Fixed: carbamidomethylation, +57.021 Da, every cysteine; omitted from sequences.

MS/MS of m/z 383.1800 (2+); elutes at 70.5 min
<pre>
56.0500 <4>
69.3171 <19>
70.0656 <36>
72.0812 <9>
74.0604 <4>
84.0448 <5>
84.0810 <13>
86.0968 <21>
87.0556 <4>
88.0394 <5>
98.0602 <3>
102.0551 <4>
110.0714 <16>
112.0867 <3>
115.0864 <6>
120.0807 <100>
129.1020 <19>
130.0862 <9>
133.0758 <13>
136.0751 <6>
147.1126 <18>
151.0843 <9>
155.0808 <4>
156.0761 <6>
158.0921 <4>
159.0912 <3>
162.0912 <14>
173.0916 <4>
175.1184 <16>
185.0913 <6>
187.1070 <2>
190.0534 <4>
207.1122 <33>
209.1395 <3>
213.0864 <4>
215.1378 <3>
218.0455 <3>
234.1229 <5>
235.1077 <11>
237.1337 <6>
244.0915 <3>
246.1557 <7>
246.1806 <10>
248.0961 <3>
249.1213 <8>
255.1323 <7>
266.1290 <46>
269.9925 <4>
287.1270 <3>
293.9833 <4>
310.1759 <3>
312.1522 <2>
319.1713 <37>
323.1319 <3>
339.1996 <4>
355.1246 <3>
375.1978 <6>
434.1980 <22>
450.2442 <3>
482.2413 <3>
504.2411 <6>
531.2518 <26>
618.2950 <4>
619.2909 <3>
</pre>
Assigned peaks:
y1 175.1184
y3 319.1713
y4 434.1980
y5 531.2518
y5++ 266.1290
b2 235.1077
y1-NH3 158.0921
a2 207.1122
SP internal 185.0913
PD internal 213.0864
imm P 70.0656
imm D 88.0394
imm R-NH3 112.0867
imm F 120.0807
Peptide call: FSPDGSR [confident, 98%]
Molecular formula: C32H48N10O12
Monoisotopic mass: 764.3453 Da
Intensity explained: 52%
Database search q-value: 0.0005
Protein: WD repeat domain 1 (wdr1, Q7ZVQ3)
Location: 197-203
Organism: Danio rerio
Measured neutral mass: 764.345 Da

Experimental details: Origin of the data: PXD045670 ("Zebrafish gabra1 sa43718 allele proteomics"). The biological source of the sample is Danio rerio. Sample details: material: whole brain homogenate. Enzyme used for proteolysis: trypsin. Source instrument: Q Exactive.